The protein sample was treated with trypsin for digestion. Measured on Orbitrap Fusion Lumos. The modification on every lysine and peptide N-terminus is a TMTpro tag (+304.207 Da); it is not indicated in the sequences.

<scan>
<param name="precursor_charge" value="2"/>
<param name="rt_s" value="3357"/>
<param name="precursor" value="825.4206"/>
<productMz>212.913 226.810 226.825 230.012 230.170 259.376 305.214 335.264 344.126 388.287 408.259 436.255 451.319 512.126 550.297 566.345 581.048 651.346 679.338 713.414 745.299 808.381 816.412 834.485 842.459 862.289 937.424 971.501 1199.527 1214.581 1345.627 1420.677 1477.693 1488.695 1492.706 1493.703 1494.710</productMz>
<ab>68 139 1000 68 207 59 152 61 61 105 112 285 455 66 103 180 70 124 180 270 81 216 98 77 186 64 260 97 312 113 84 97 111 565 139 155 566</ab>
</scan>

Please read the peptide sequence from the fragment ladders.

With a charge of 2+, the precursor at m/z 825.4206 amounts to 1648.827 Da as a neutral molecule.

In the y series, reading runs from the C-terminus and begins at water plus a proton (19.018):
y1 451.319: +432.301 = K(+304.21)
y2 566.345: +115.026 = D
y3 713.414: +147.069 = F
y4 842.459: +129.045 = E
y5 971.501: +129.042 = E
y7 1214.581: +243.080 = a gap, perhaps D + Q, or E + N
MH+ minus the last y ion: 435.25 = M with the terminal +304.21

b series, reading in from the N-terminus, initial value a proton (1.007):
b1 436.255: +435.248 = M with the terminal +304.21
b2 550.297: +114.042 = N
b3 679.338: +129.041 = E
b4 808.381: +129.043 = E
b5 937.424: +129.043 = E
b7 1199.527: +262.103 = a gap, perhaps D + F
MH+ minus water minus the last b ion: 432.30 = K(+304.21)

The matched peptide reads MNEEEFDK and has a calculated mass of 1648.826 Da.

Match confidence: almost certain
Fragment annotation:
305.214  whole tag
408.259  a1
436.255  b1
451.319  y1
550.297  b2
566.345  y2
651.346  a3
679.338  b3
713.414  y3
808.381  b4
816.412  precursor-H2O++
842.459  y4
937.424  b5
971.501  y5
1199.527  b7
1214.581  y7